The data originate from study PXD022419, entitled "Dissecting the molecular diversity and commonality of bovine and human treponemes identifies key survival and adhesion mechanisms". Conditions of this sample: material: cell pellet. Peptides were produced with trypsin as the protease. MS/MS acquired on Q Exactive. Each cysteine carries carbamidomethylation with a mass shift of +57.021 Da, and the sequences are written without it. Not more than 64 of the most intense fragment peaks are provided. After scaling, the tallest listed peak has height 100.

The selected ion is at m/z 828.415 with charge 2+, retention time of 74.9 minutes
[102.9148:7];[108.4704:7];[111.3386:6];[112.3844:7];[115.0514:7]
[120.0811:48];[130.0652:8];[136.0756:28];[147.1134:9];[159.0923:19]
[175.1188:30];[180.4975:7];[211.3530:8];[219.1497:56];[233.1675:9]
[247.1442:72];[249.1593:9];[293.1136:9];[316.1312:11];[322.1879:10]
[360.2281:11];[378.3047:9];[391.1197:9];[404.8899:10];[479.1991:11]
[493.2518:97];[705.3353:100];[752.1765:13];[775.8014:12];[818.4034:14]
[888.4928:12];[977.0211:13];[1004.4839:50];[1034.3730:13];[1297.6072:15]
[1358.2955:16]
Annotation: 175.1188 y1 +R, 322.1879 y2 +F, 493.2518 y4 +GN, 705.3353 y6 +PD, 247.1442 b2 +VF, 360.2281 b3 +L, 219.1497 a2, 293.1136 YE internal, 316.1312 EW internal, 120.0811 imm(F), 136.0756 imm(Y), 159.0923 imm(W)
First choice: VFLYEWIPDGNFR
Match probability: 99%
PTMs: none; Chemical formula: C81H110N18O20; Theoretical neutral mass: 1654.8144 Da; Share of listed intensity explained: 63%; Bonds covered: 6 of 12; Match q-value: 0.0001; Neutral mass: 1654.815 Da; Stretches of unproven order: V1-F2, Y4-I7, P8-D9, G10-N11